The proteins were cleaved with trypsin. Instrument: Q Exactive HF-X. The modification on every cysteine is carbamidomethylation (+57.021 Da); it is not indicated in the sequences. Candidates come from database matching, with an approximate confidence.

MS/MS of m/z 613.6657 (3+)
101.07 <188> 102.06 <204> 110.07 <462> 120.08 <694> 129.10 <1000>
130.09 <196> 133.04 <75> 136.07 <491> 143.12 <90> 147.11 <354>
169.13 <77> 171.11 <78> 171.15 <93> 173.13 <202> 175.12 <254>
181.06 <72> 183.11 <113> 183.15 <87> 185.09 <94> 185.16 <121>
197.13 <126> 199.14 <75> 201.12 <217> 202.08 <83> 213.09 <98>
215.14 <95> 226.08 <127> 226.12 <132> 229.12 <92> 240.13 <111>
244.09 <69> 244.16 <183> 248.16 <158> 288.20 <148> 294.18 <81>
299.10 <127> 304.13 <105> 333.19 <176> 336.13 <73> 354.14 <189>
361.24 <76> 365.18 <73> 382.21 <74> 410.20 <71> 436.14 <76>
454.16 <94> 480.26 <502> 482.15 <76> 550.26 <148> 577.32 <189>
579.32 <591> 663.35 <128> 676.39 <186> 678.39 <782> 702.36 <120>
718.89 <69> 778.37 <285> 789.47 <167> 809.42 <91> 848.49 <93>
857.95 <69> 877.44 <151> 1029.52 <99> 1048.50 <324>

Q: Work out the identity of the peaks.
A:
- 175.12: y1 +R
- 333.19: y3 +GT
- 480.26: y4 +F
- 579.32: y5 +V
- 678.39: y6 +V
- 848.49: y8 +GI
- 354.14: b3 +SEH
- 550.26: b5 +PV
- 663.35: b6 +I
- 778.37: b7 +D
- 877.44: b8 +V
- 1048.50: b10 +NG
- 336.13: b3-H2O
- 143.12: internal GI-CO
- 169.13: internal PV-CO
- 171.11: internal GI
- 171.15: internal VV-CO
- 197.13: internal PV
- 199.14: internal VV
- 201.12: internal ID-CO
- 229.12: internal ID
- 102.06: immonium E
- 110.07: immonium H
- 120.08: immonium F

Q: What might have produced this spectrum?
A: SEHPVIDVNGIVVFGTR 99%

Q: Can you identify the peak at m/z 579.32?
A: It is y5 at m/z 579.32: the last 5 residues (VFGTR), charge 1+.

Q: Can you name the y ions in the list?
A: y1, y3, y4, y5, y6 and y8.

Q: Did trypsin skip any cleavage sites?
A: None present.

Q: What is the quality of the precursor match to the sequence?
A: m/z calculated: 613.6635. Resulting error: +3.6 ppm.